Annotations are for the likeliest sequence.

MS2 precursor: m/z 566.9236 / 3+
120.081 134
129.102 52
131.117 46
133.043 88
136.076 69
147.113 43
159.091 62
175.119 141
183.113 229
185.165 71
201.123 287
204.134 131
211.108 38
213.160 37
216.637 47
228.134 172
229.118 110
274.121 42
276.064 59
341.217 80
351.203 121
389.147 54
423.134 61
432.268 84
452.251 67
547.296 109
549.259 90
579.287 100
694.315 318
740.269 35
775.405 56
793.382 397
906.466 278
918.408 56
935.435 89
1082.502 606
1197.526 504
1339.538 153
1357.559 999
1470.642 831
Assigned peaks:
* 175.119 = y1
* 432.268 = y3
* 216.637 = y3^2+
* 547.296 = y4
* 775.405 = y6
* 935.435 = y7
* 1082.502 = y8
* 1197.526 = y9
* 1357.559 = y10
* 1470.642 = y11
* 229.118 = b2
* 918.408 = y7-17
* 1339.538 = y10-18
* 211.108 = b2-18
* 201.123 = a2
* 185.165 = int. VL-28
* 213.160 = int. VL
* 274.121 = int. LC(+57.02)
* 276.064 = int. C(+57.02)D
* 389.147 = int. LC(+57.02)D
* 423.134 = int. C(+57.02)DF
* 120.081 = Imm-F
* 133.043 = Imm-C(cam)
Suggested sequence: EVLC(+57.02)DFC(+57.02)LDDTRR
Probability: 99%
Runners-up: none
Molecular formula: C69H111N21O25S2; Monoisotopic mass: 1697.7501 Da; Explained intensity: 67%; Bond coverage: 9 of 12; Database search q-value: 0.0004; Neutral mass: 1697.749 Da

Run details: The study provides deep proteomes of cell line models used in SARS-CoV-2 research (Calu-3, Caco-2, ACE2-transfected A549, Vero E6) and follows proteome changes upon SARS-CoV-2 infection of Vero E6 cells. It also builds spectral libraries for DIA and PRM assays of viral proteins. Conditions of this sample: material: cells. Enzyme used for proteolysis: trypsin. MS/MS acquired on Orbitrap Fusion Lumos.